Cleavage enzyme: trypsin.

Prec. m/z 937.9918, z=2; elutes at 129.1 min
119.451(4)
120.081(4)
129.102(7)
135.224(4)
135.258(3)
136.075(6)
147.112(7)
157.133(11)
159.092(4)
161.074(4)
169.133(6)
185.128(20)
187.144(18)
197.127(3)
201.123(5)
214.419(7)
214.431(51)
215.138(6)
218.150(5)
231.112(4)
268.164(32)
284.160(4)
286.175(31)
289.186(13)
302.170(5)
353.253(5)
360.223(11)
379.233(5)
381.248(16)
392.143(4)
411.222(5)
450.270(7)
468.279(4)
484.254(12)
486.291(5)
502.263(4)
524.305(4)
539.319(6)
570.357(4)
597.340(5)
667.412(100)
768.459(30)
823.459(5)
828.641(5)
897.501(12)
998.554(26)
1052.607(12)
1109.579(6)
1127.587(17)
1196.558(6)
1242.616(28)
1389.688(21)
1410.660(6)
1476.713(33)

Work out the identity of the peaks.
120.081 is imm(F); 129.102 is y1-H2O; 147.112 is y1; 157.133 is a2; 185.128 is b2; 187.144 is int. LT-CO; 197.127 is int. LT-H2O; 201.123 is y2-NH3; 215.138 is int. LT; 218.150 is y2; 268.164 is b3-H2O; 284.160 is int. TIS-H2O; 286.175 is b3; 289.186 is y3; 302.170 is int. TIS; 360.223 is y4; 379.233 is int. PPLA; 381.248 is b4-H2O; 392.143 is int. FDE; 450.270 is int. PPLAA; 468.279 is b5-H2O; 486.291 is b5; 570.357 is y6; 667.412 is y7; 768.459 is y8; 897.501 is y9; 998.554 is y10; 1109.579 is y11-H2O; 1127.587 is y11; 1242.616 is y12; 1389.688 is y13; 1476.713 is y14

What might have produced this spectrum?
{"ALTISFDETETPPLAAAK": "confident, 99%"}